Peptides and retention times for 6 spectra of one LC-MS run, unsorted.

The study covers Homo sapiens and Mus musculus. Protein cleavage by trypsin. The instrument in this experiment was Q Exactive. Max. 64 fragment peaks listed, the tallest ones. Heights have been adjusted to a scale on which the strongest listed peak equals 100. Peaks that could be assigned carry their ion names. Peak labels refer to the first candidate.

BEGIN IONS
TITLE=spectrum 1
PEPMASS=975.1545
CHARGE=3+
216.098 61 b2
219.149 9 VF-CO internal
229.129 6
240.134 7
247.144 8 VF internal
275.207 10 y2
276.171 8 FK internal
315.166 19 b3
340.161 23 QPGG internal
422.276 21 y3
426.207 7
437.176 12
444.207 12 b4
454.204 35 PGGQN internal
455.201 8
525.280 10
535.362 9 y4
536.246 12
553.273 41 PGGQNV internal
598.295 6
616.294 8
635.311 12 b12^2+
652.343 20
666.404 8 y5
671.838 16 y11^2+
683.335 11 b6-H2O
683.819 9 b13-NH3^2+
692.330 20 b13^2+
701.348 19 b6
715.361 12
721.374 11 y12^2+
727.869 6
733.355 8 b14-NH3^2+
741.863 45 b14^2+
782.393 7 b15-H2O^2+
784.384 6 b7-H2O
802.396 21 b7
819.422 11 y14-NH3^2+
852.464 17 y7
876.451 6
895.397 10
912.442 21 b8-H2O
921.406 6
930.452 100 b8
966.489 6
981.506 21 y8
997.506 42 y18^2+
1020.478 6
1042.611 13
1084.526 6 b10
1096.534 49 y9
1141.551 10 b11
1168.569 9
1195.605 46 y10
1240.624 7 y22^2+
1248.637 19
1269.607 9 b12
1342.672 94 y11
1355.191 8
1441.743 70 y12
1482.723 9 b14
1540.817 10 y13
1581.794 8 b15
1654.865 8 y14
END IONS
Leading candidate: SQVEKETQPGGQNVVFVDEGEMIFKK
Estimated probability: 99%
Other possibilities: -
Retention time: 108.1 min

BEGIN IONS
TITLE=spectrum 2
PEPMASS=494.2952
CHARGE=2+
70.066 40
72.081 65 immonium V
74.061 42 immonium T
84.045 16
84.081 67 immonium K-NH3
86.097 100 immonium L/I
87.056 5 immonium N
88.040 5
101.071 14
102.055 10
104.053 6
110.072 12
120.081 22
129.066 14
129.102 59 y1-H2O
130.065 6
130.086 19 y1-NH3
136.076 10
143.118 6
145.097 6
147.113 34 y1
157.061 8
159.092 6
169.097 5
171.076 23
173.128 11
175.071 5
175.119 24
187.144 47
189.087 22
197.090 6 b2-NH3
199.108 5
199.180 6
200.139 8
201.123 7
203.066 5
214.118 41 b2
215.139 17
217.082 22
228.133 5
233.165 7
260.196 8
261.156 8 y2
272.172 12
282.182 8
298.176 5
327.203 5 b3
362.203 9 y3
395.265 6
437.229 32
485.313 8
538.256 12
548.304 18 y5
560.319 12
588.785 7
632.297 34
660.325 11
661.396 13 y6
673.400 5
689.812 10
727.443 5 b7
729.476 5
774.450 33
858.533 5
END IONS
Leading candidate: VNIISVTNK
Estimated probability: 99%
Other possibilities: -
Retention time: 64.7 min

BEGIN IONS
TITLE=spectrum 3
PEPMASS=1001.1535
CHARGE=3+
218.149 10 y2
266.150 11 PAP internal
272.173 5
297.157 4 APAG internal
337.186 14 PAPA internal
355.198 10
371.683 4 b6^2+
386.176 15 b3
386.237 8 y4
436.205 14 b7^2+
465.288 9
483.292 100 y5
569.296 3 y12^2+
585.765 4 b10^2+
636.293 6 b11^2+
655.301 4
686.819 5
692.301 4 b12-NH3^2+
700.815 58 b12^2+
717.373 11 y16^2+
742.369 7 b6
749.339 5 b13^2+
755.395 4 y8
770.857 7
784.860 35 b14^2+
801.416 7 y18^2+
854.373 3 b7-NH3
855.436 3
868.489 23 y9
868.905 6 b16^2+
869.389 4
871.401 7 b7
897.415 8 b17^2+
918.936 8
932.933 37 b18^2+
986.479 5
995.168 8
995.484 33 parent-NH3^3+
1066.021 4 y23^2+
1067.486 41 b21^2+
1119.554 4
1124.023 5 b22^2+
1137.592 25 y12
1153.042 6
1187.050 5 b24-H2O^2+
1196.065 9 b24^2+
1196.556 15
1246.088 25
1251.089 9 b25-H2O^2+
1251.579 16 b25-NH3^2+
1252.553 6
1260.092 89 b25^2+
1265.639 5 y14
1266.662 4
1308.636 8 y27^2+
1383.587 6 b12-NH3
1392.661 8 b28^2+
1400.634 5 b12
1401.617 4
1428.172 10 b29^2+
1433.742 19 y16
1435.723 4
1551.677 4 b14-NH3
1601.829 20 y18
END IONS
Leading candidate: NRDRAEEPMATEPAPAGAPGDLGSQPPAAK
Estimated probability: 99%
Other possibilities: -
Retention time: 71.0 min

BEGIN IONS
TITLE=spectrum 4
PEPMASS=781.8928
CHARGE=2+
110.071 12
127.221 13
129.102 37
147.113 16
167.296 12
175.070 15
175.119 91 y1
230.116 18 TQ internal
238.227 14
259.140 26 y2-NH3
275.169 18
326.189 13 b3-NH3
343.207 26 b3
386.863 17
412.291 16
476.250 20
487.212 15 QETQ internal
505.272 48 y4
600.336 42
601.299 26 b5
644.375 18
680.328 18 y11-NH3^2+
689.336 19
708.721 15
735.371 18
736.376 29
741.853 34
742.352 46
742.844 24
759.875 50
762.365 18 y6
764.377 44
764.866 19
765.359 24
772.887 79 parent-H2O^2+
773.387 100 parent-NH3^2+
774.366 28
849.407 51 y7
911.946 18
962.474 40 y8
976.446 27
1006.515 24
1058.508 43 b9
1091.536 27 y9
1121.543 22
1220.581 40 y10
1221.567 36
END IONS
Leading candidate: VSREELSQETQTR
Estimated probability: 99%
Other possibilities: -
Retention time: 43.7 min

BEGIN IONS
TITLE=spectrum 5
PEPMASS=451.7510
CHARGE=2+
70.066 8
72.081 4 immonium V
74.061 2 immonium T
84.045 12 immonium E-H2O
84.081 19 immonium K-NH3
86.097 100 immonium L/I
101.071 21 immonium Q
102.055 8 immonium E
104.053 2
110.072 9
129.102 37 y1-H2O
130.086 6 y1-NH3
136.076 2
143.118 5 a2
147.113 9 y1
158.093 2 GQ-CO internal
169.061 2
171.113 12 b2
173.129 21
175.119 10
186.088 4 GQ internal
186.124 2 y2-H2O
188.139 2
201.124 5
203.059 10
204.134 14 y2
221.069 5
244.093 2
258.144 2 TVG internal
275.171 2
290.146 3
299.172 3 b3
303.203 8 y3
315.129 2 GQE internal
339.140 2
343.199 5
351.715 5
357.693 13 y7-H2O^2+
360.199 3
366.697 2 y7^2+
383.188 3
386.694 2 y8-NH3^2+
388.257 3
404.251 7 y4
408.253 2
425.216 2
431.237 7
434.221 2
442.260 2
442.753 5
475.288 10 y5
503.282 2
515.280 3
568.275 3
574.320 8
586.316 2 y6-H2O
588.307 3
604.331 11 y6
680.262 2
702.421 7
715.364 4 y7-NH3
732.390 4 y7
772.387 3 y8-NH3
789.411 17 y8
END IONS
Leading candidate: LGQEATVGK
Estimated probability: 99%
Other possibilities: -
Probable second peptide in the scan: SLKADLQK [z=2] - b2 201.12, y2 275.17, y3 388.26, y4 503.28, b5 515.28, y5 574.32
Retention time: 30.6 min

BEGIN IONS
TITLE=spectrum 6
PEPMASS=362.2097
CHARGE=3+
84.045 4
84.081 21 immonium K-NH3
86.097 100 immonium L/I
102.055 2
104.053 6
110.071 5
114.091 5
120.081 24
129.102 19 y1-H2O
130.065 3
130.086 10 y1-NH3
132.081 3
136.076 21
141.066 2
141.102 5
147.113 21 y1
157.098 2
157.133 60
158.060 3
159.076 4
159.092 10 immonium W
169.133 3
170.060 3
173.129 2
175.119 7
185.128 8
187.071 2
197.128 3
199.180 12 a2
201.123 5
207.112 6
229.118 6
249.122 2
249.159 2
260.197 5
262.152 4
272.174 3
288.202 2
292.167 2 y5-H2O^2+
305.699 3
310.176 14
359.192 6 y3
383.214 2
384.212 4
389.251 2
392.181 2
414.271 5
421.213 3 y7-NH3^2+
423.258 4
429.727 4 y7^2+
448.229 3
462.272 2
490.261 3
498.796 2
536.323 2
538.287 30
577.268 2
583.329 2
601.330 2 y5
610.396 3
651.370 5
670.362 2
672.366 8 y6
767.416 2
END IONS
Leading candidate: LLWANKPDK
Estimated probability: 99%
Other possibilities: -
Retention time: 55.1 min